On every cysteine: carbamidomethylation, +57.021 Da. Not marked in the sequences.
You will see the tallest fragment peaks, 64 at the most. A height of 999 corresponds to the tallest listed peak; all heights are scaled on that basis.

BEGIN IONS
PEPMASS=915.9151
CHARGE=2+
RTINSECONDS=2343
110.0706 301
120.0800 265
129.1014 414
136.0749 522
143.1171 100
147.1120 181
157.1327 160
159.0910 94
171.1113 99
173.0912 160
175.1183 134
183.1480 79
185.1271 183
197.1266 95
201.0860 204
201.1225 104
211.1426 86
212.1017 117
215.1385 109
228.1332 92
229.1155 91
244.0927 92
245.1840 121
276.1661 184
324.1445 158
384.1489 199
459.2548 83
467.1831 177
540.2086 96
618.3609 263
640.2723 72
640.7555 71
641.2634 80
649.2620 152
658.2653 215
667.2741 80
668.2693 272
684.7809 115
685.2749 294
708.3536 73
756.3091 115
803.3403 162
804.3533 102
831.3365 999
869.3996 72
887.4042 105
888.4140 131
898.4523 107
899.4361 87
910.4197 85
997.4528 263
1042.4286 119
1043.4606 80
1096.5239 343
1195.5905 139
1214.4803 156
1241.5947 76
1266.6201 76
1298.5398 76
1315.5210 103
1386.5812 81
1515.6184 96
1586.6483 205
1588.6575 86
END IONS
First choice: HWTDQYPNGDTAEAIL (50%); HWTDQYPNGDTAEALL (50%)
Mass alone cannot separate the I and L versions.
Marked peaks under the best match:
110.0706 imm(H)
136.0749 imm(Y)
159.0910 imm(W)
245.1840 y2
324.1445 b2
384.1489 int. PNGD
540.2086 b4
649.2620 b11-H2O^2
658.2653 b11^2
668.2693 b5
684.7809 b12-H2O^2
685.2749 b12-NH3^2
803.3403 a6
831.3365 b6
1042.4286 b8
1214.4803 b10
1315.5210 b11
1386.5812 b12
1515.6184 b13
1586.6483 b14

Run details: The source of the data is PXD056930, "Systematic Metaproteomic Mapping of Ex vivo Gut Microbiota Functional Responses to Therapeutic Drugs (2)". Ex vivo fecal microbiota cultured with drugs; proteins trypsin-digested; label-free nanoLC-MS/MS on C18 tip column, 1 h gradient, Orbitrap Exploris 480, DDA top-15 HCD. Experimental condition: organism: human gut metagenome; material: feces (ex vivo cultured gut microbiota). Protein cleavage by trypsin. Acquired on Orbitrap Exploris 480 with HCD.